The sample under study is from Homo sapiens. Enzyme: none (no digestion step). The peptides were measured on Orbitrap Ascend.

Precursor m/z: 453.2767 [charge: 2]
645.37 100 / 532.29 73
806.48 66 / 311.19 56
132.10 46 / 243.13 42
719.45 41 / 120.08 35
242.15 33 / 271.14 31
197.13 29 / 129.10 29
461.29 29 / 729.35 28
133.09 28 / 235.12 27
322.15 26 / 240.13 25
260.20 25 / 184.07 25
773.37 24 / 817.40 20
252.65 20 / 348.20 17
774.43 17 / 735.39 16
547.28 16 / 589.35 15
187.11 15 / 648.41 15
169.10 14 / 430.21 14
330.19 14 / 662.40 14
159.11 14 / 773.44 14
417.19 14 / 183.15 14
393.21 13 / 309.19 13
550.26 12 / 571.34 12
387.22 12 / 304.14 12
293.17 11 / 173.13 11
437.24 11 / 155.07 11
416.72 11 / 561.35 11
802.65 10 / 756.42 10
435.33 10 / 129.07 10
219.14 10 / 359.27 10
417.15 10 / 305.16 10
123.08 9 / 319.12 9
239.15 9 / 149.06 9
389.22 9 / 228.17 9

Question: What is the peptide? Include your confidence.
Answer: VSAAFAVKL, 0.99

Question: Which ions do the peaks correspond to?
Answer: immonium F at 120.08, y1 at 132.10, a2 at 159.11, b2-H2O at 169.10, b2 at 187.11, b3-H2O at 240.13, y2 at 260.20, y3 at 359.27, AFAV internal at 389.22, b6 at 547.28, y6 at 648.41, y7 at 719.45, y8 at 806.48